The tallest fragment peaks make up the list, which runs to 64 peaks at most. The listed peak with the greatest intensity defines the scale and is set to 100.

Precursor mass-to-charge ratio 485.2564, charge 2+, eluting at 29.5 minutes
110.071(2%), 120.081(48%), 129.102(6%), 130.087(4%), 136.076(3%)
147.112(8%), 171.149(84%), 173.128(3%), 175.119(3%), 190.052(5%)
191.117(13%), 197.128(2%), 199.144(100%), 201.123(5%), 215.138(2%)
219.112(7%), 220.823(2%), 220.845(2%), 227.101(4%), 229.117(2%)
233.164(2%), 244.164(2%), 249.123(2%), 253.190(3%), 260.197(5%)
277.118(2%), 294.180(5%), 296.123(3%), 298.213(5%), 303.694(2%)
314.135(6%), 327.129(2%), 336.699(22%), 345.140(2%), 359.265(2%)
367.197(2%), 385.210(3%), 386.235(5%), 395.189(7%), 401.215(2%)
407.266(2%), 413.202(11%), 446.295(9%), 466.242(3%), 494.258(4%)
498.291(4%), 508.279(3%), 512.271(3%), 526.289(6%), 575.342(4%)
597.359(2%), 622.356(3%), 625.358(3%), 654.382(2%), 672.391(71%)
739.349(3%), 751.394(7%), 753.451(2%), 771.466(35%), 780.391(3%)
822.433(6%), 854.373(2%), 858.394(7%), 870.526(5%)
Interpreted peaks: y1 +K at 147.112 | y2 +F at 294.180 | y3 +L at 407.266 | y5 +SQ at 622.356 | y6 +E at 751.394 | y7 +A at 822.433 | b2 +FA at 219.112 | y1-H2O at 129.102 | y1-NH3 at 130.087 | y6-H2O^2 at 367.197 | a2 at 191.117 | imm F at 120.081
Rank 1: FAESQLFK (confidence 99%)
Mods: none
Calculated monoisotopic mass: 968.4967 Da
Precursor error: +1.6 ppm
Explained intensity: 19%
Backbone bonds with an ion: 6 of 7
Measured neutral mass: 968.498 Da
Order taken from the database: S4-Q5

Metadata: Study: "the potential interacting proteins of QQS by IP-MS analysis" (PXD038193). In terms of species, the sample is from Arabidopsis thaliana. Sample conditions: material: anthers; time: flower stage 12-15; genotype: wild type; extract: anti-FLAG immunoprecipitation. The digesting enzyme was trypsin. Acquisition: HCD on LTQ.